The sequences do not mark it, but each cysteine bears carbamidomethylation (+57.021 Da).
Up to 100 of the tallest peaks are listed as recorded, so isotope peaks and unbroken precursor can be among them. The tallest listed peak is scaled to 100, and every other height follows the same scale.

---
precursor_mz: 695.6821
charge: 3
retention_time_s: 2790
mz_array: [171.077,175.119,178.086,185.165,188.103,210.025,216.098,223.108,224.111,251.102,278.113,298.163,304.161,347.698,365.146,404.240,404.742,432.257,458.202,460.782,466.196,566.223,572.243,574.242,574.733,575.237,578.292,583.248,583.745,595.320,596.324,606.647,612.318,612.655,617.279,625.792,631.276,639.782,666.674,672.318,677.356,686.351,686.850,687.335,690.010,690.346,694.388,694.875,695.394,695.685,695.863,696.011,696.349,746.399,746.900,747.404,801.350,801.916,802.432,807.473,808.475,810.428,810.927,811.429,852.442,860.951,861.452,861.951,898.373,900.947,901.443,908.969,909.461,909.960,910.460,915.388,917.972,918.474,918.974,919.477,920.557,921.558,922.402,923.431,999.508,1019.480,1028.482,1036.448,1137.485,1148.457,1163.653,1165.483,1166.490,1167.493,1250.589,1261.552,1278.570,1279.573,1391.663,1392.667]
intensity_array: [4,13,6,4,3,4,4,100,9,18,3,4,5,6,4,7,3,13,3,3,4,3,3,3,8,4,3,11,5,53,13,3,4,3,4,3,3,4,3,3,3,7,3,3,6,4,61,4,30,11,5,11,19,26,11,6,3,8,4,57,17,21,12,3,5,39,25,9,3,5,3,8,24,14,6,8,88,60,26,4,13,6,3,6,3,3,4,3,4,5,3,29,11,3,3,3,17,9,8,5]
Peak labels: 175.119 = y(1) +R, 304.161 = y(2) +E, 432.257 = y(3) +K, 595.320 = y(4) +Y, 298.163 = y(4) 2+, 347.698 = y(5) 2+ +V, 807.473 = y(6) +L, 404.240 = y(6) 2+, 920.557 = y(7) +L, 460.782 = y(7) 2+, 1163.653 = y(9) +NE, 746.399 = y(12) 2+ +GRD, 810.428 = y(13) 2+ +Q, 860.951 = y(14) 2+ +T, 917.972 = y(15) 2+ +N, 612.318 = y(15) 3+, 999.508 = y(16) 2+ +Y, 666.674 = y(16) 3+, 251.102 = b(2) +SY, 365.146 = b(3) +N, 466.196 = b(4) +T, 922.402 = b(8), 1036.448 = b(9) +N, 1165.483 = b(10) +E, 583.248 = b(10) 2+, 1278.570 = b(11) +L, 1391.663 = b(12) +L, 578.292 = y(4)-NH3, 677.356 = y(5)-NH3, 801.916 = y(13)-NH3 2+, 852.442 = y(14)-NH3 2+, 908.969 = y(15)-H2O 2+, 909.461 = y(15)-NH3 2+, 1148.457 = b(10)-NH3, 574.242 = b(10)-H2O 2+, 574.733 = b(10)-NH3 2+, 1261.552 = b(11)-NH3, 631.276 = b(11)-NH3 2+, 223.108 = a(2), 1137.485 = a(10), 690.010 = prec-NH3 3+, 695.685 = prec 3+, 188.103 = internal-NT-CO, 216.098 = internal-NT, 278.113 = internal-YN, 224.111 = a(2) 13C, 404.742 = y(6) 2+ 13C, 575.237 = b(10)-NH3 2+ 13C, 583.745 = b(10) 2+ 13C, 596.324 = y(4) 13C, 612.655 = y(15) 3+ 13C, 690.346 = prec-NH3 3+ 13C, 746.900 = y(12) 2+ 13C, 747.404 = y(12) 2+ 13C2, 808.475 = y(6) 13C, 810.927 = y(13) 2+ 13C, 811.429 = y(13) 2+ 13C2, 861.452 = y(14) 2+ 13C, 861.951 = y(14) 2+ 13C2, 909.960 = y(15)-NH3 2+ 13C, 910.460 = y(15)-NH3 2+ 13C2, 918.474 = y(15) 2+ 13C, 918.974 = y(15) 2+ 13C2, 919.477 = y(15) 2+ 13C3, 921.558 = y(7) 13C, 1166.490 = b(10) 13C, 1167.493 = b(10) 13C2, 1279.573 = b(11) 13C, 1392.667 = b(12) 13C
Best hit: SYNTQGRDNELLVYKER
Assignment confidence: 99%
PTMs: none
Calculated monoisotopic mass: 2084.0287 Da
Precursor mass error: -2.0 ppm
Bonds covered: 14 of 16
Organism: Homo sapiens
Residues whose order the peaks leave open: G6-D8

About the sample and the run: Material from Homo sapiens was analysed. Experimental condition: material: lung tissue; clinical group: adjacent non-malignant lung tissue; method: nanoLC-MS/MS, Q Exactive Plus, data-dependent, label-free. These are HCD spectra.